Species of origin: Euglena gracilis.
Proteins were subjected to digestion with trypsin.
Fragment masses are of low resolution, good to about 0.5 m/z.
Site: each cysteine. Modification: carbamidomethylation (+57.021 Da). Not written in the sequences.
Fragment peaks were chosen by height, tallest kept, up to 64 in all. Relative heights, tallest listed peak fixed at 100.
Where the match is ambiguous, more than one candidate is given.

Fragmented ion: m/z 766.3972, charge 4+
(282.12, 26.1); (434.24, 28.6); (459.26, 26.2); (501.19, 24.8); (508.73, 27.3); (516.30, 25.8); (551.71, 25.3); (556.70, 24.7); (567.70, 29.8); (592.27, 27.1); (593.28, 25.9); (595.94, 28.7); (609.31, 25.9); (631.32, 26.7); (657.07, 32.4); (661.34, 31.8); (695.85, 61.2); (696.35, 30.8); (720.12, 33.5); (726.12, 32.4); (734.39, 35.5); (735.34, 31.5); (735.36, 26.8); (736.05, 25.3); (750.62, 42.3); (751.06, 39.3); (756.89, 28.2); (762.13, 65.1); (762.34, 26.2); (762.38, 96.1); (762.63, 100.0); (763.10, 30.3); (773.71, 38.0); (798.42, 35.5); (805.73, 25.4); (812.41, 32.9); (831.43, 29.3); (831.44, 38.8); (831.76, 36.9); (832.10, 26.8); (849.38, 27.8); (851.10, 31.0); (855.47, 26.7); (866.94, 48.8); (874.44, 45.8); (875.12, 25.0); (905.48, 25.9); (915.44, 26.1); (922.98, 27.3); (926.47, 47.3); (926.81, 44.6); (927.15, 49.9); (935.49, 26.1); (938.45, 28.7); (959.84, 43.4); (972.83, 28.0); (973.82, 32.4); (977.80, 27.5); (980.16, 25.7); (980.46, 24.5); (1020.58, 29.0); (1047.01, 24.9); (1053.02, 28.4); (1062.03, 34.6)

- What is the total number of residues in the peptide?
  Residue count: 29.

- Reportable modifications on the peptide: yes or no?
  Yes, it has oxidation on M10.

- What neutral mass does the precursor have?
  The m/z less the proton mass (1.00728), all multiplied by 4, is 3061.560 Da.

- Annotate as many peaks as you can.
  y4 at 459.26, y5 at 516.30, y15^2+ at 798.42, y8 at 831.44, y16^2+ at 866.94, y26^3+ at 926.81, b18^2+ at 938.45, y9 at 959.84, y18^2+ at 973.82

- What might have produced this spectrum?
  EGVGVEKGLM[Oxidation]TTIHAYTATQKTVDGPSKK (confidence 0.99)